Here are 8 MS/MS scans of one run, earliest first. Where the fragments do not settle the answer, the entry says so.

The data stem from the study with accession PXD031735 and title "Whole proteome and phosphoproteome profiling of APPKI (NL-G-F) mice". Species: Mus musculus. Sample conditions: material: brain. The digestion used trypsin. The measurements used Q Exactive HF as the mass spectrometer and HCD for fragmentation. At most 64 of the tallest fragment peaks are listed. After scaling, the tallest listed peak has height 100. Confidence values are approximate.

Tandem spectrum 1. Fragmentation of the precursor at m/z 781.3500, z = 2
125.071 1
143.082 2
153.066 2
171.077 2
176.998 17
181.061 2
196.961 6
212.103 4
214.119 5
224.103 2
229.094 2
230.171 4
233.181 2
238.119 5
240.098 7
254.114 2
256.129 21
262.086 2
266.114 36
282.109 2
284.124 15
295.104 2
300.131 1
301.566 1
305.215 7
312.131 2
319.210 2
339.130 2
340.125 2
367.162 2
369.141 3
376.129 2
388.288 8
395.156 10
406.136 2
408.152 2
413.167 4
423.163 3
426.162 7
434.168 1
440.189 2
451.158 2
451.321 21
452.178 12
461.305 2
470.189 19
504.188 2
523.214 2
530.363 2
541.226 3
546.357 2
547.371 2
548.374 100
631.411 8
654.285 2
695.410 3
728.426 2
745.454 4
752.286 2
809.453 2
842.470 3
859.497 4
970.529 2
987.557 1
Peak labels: {"451.321": "y1+", "548.374": "y2+", "695.410": "y3+", "809.453": "y4+", "530.363": "y2-H2O+", "631.411": "y3-CH4SO+", "745.454": "y4-CH4SO+", "859.497": "y5-CH4SO+", "987.557": "y7-CH4SO+", "284.124": "b3-H3PO4+", "413.167": "b4-H3PO4+", "470.189": "b5-H3PO4+", "541.226": "b6-H3PO4+", "229.094": "int(NN)", "262.086": "int(NM(+15.99))", "300.131": "int(ANN)", "376.129": "int(NNM(+15.99))", "305.215": "cleaved tag"}
Candidate peptides:
1. (+42.01)-AST(+79.97)EGANNM(+15.99)PK(+304.21) (confidence 0.65)
2. (+42.01)-AS(+79.97)TEGANNM(+15.99)PK(+304.21) (confidence 0.35)
These differ only in where the modification sits.

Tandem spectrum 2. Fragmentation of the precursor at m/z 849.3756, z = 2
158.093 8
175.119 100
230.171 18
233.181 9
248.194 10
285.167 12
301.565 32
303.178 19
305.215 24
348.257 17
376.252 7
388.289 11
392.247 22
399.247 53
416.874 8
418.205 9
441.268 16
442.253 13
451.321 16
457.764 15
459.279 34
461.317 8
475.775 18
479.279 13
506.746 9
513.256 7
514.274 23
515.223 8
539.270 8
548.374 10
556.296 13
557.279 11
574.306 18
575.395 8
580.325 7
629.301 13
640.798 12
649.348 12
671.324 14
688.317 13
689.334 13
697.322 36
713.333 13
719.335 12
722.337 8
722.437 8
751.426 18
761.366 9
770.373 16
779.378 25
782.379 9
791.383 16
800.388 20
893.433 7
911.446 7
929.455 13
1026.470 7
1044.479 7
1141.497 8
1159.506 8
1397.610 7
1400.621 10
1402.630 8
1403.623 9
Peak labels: {"175.119": "y1+", "459.279": "y4+", "574.306": "y5+", "689.334": "y6+", "392.247": "b1+", "479.279": "b2+", "580.325": "b3+", "158.093": "y1-NH3+", "441.268": "y4-H2O+", "442.253": "y4-NH3+", "556.296": "y5-H2O+", "557.279": "y5-NH3+", "671.324": "y6-H2O+", "649.348": "b4-H3PO4+", "911.446": "b6-H3PO4+", "1026.470": "b7-H3PO4+", "1141.497": "b8-H3PO4+", "713.333": "b11-H3PO4++", "800.388": "p-H3PO4++", "285.167": "int(AGR)", "305.215": "cleaved tag"}
Candidate peptides:
1. (+304.21)-SSTS(+79.97)FDDDAGRR (confidence 0.95)

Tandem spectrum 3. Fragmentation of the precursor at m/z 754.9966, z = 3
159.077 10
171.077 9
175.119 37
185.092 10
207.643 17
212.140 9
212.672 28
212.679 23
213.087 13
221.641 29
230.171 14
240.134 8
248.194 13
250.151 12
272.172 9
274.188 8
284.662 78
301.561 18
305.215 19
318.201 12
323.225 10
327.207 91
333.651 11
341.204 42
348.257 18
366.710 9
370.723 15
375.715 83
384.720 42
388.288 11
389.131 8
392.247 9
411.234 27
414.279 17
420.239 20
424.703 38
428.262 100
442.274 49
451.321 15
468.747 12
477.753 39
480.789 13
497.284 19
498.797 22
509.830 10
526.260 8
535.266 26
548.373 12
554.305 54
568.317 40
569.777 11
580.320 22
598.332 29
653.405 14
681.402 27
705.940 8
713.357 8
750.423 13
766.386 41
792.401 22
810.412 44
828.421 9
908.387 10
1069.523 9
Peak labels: {"175.119": "y1+", "274.188": "y2+", "428.262": "y4+", "908.387": "y8+", "442.274": "b1+", "221.641": "b1++", "250.151": "b2++", "333.651": "b3++", "411.234": "y4-NH3+", "497.284": "y5-H3PO4+", "598.332": "y6-H3PO4+", "713.357": "y7-H3PO4+", "810.412": "y8-H3PO4+", "568.317": "b3-H3PO4+", "284.662": "b3-H3PO4++", "681.402": "b4-H3PO4+", "341.204": "b4-H3PO4++", "384.720": "b5-H3PO4++", "424.703": "b5-H2O++", "420.239": "b6-H3PO4++", "477.753": "b7-H3PO4++", "1069.523": "b8-H3PO4+", "535.266": "b8-H3PO4++", "414.279": "a1+", "159.077": "int(SA)", "185.092": "int(PD-CO)", "213.087": "int(PD)", "389.131": "int(SADD)", "305.215": "cleaved tag"}
Candidate peptides:
1. (+304.21)-HGS(+79.97)LSADDSTPDTS(+79.97)PGVR (confidence 0.98)

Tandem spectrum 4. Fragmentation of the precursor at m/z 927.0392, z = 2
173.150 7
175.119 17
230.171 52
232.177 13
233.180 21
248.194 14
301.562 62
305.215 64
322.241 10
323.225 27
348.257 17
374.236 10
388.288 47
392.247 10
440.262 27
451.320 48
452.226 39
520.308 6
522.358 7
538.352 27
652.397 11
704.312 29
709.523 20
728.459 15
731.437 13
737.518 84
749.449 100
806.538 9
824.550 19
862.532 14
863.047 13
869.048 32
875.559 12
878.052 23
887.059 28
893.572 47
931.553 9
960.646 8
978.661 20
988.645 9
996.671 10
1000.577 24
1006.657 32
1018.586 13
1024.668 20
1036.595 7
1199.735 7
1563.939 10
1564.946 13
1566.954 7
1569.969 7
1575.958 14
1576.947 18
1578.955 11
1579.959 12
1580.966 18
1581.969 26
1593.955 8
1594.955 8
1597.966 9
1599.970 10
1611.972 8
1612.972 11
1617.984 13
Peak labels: {"451.320": "y1+", "538.352": "y2+", "652.397": "y3+", "749.449": "y4+", "862.532": "y5+", "737.518": "b1+", "824.550": "b2+", "731.437": "y4-H2O+", "931.553": "y6-H3PO4+", "1018.586": "y7-H3PO4+", "806.538": "b2-H2O+", "893.572": "b3-H3PO4+", "1006.657": "b4-H3PO4+", "709.523": "a1+", "878.052": "p-H3PO4++", "305.215": "cleaved tag"}
Candidate peptides:
1. (+304.21)-K(+304.21)SS(+79.97)LPNSK(+304.21) (confidence 0.99)

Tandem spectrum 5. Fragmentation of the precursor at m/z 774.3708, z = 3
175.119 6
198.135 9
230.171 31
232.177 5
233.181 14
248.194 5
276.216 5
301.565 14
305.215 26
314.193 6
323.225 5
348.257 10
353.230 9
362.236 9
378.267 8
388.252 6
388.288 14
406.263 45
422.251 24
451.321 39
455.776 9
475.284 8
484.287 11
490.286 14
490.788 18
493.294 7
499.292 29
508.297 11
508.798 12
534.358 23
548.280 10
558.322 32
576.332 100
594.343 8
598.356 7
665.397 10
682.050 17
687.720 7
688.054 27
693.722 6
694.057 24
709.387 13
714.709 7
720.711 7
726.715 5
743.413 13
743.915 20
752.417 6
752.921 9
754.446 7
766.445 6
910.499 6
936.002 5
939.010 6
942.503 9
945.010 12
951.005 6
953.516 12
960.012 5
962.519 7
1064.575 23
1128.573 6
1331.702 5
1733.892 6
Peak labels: {"451.321": "y1+", "598.356": "y2+", "1128.573": "y8+", "406.263": "b1+", "493.294": "b2+", "534.358": "y2-CH4SO+", "665.397": "y3-CH4SO+", "766.445": "y4-CH4SO+", "910.499": "y6-CH4SO+", "1064.575": "y8-CH4SO+", "475.284": "b2-H2O+", "576.332": "b3-H3PO4+", "548.280": "b7-H3PO4++", "378.267": "a1+", "353.230": "int(PVR)", "305.215": "cleaved tag"}
Candidate peptides:
1. (+304.21)-TST(+79.97)PVRS(+79.97)PGGSTMM(+15.99)K(+304.21) (confidence 0.50)
2. (+304.21)-TSTPVRS(+79.97)PGGS(+79.97)TMM(+15.99)K(+304.21) (confidence 0.20)
3. (+304.21)-TSTPVRS(+79.97)PGGST(+79.97)MM(+15.99)K(+304.21) (confidence 0.15)
These differ only in where the modification sits.

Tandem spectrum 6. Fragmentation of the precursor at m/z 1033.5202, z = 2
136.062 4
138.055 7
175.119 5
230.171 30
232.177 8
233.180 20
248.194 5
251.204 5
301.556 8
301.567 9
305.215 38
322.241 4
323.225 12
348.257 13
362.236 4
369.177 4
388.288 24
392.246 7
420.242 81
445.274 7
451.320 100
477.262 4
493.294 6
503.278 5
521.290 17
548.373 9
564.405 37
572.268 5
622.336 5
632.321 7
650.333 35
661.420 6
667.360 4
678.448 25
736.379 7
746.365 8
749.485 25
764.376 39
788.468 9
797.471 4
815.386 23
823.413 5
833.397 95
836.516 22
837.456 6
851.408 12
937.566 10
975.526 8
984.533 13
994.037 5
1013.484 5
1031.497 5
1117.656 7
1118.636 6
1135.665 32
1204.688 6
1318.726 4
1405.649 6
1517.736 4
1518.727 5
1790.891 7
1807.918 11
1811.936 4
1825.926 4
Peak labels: {"451.320": "y1+", "564.405": "y2+", "678.448": "y3+", "749.485": "y4+", "836.516": "y5+", "937.566": "y6+", "1135.665": "y8+", "420.242": "b1+", "521.290": "b2+", "650.333": "b3+", "764.376": "b4+", "661.420": "y3-NH3+", "1117.656": "y8-H2O+", "1118.636": "y8-NH3+", "1204.688": "y9-H3PO4+", "1318.726": "y10-H3PO4+", "815.386": "y12-NH3++", "503.278": "b2-H2O+", "632.321": "b3-H2O+", "746.365": "b4-H2O+", "833.397": "b5-H3PO4+", "1031.497": "b7-H3PO4+", "1517.736": "b12-H3PO4+", "392.246": "a1+", "493.294": "a2+", "622.336": "a3+", "736.379": "a4+", "984.533": "p-H3PO4++", "572.268": "int(PTTSAN)", "305.215": "cleaved tag", "1518.727": "b12-H3PO4+ 13C"}
Candidate peptides:
1. (+304.21)-DTENS(+79.97)PTTSANLK(+304.21) (confidence 0.95)

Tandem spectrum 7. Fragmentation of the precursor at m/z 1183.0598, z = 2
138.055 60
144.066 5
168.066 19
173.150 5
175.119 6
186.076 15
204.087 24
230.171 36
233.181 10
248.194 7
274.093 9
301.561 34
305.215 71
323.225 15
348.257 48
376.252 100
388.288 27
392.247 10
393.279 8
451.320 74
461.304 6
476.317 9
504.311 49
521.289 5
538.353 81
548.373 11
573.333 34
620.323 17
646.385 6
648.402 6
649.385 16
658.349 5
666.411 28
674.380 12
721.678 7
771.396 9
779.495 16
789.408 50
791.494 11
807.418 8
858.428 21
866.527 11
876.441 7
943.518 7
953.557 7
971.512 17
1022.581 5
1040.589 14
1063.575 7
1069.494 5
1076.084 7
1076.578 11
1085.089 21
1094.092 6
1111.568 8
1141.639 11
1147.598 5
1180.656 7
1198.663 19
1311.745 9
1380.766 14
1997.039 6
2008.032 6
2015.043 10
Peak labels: {"451.320": "y1+", "538.353": "y2+", "666.411": "y3+", "779.495": "y4+", "866.527": "y5+", "953.557": "y6+", "1040.589": "y7+", "1141.639": "y8+", "1198.663": "y9+", "1311.745": "y10+", "376.252": "b1+", "504.311": "b2+", "648.402": "y3-H2O+", "649.385": "y3-NH3+", "1022.581": "y7-H2O+", "1180.656": "y9-H2O+", "1380.766": "y11-H3PO4+", "573.333": "b3-H3PO4+", "674.380": "b4-H3PO4+", "789.408": "b5-H3PO4+", "1069.494": "b7-H3PO4+", "348.257": "a1+", "476.317": "a2+", "305.215": "cleaved tag"}
Candidate peptides:
1. (+304.21)-AQS(+79.97)TDS(+79.97)LGTSSSLQSK(+304.21) (confidence 0.70)
2. (+304.21)-AQST(+79.97)DS(+79.97)LGTSSSLQSK(+304.21) (confidence 0.30)
These differ only in where the modification sits.

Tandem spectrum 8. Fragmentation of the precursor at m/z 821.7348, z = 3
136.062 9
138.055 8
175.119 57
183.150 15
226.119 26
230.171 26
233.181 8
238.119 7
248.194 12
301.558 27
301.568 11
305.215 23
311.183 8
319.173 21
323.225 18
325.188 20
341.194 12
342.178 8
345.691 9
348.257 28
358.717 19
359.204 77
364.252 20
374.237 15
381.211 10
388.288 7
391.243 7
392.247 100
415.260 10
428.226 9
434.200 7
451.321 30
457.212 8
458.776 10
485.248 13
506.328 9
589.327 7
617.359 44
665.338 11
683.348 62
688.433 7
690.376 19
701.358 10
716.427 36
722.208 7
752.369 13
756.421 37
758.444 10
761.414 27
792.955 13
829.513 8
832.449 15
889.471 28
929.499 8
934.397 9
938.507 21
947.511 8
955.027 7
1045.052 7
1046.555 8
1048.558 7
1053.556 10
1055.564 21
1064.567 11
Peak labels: {"175.119": "y1+", "359.204": "y3+", "392.247": "b1+", "617.359": "b3+", "716.427": "b4+", "829.513": "b5+", "758.444": "b12++", "341.194": "y3-H2O+", "342.178": "y3-NH3+", "428.226": "y4-H3PO4+", "485.248": "y5-H3PO4+", "683.348": "y7-H3PO4+", "792.955": "b13-H3PO4++", "364.252": "a1+", "688.433": "a4+", "226.119": "int(PQ)", "325.188": "int(PQV)", "305.215": "cleaved tag"}
Candidate peptides:
1. (+304.21)-SPQVLSSSLGVRS(+79.97)PTGS(+79.97)PSR (confidence 0.90)